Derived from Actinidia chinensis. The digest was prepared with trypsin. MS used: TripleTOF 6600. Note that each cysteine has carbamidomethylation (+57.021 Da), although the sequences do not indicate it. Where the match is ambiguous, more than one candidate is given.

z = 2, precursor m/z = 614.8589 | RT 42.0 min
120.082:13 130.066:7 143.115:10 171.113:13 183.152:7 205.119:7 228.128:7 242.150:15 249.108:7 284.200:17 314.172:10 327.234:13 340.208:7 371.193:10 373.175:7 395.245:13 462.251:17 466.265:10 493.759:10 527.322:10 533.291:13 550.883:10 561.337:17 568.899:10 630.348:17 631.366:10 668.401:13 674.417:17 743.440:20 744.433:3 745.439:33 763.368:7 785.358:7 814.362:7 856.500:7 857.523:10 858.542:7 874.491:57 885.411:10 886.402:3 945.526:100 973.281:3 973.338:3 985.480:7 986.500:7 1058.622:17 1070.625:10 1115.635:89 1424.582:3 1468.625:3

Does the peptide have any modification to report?
No, nothing to report.

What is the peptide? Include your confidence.
IGIAEALVDSLK (very high, 99%)

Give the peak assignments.
171.113	b(2)
242.150	int GIA
284.200	b(3)
314.172	int IAE
371.193	int GIAE
462.251	y(4)
466.265	b(5)-H2O
668.401	b(7)
674.417	y(6)
745.439	y(7)
874.491	y(8)
945.526	y(9)
1058.622	y(10)
1115.635	y(11)

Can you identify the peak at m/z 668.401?
The peak at m/z 668.401 comes from b(7), that is, the first 7 residues (IGIAEAL), charge 1+.

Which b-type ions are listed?
b2, b3 and b7.